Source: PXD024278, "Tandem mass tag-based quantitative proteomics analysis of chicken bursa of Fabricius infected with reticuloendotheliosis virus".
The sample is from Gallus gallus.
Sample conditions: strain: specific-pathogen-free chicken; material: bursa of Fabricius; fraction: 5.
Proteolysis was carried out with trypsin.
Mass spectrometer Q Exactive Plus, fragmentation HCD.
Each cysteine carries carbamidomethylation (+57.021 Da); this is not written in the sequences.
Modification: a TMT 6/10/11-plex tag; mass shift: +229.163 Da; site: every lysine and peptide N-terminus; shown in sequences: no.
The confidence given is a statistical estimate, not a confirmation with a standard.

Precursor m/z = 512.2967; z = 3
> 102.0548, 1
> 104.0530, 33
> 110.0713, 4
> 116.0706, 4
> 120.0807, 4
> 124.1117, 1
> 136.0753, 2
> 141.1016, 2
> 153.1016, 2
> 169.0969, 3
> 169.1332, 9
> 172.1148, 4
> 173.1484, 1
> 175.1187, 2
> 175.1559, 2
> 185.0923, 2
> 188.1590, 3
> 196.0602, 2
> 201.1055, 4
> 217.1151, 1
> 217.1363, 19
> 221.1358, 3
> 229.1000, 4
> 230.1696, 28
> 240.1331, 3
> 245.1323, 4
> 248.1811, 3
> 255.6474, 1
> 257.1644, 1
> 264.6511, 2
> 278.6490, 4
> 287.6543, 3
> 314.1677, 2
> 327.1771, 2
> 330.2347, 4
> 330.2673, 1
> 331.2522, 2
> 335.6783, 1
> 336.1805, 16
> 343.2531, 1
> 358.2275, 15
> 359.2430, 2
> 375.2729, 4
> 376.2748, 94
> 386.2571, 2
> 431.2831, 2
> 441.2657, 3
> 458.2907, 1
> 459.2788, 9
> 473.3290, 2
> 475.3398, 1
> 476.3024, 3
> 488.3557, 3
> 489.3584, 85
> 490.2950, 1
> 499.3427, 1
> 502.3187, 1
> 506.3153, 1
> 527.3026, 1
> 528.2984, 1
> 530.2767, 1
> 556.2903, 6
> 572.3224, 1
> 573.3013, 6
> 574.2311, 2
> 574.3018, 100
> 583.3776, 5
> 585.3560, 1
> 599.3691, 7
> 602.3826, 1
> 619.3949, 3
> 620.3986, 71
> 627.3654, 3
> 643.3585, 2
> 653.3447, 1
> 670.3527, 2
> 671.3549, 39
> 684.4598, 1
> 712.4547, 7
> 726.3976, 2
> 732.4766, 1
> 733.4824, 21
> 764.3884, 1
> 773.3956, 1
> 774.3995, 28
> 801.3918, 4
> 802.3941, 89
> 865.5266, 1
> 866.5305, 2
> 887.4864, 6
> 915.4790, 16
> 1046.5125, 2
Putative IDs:
#1 QTDPMIMLK	secure
Intensity explained: 80% | Bond coverage: 8 of 8 | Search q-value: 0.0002 | Protein match: WD40 repeat-containing protein SMU1 (SMU1, Q5ZME8) | Protein's organism: Gallus gallus | Precursor neutral mass: 1533.868 Da
Labelled peaks: [(376.2748, "y1"), (489.3584, "y2"), (620.3986, "y3"), (733.4824, "y4"), (358.2275, "b1"), (459.2788, "b2"), (574.3018, "b3"), (671.3549, "b4"), (802.3941, "b5"), (915.4790, "b6"), (1046.5125, "b7"), (441.2657, "b2-H2O"), (556.2903, "b3-H2O"), (653.3447, "b4-H2O"), (330.2347, "a1"), (431.2831, "a2"), (643.3585, "a4"), (774.3995, "a5"), (887.4864, "a6"), (201.1055, "internal-PM-CO"), (217.1363, "internal-MI-CO"), (229.1000, "internal-PM"), (245.1323, "internal-MI"), (104.0530, "M immonium"), (230.1696, "tag ion")]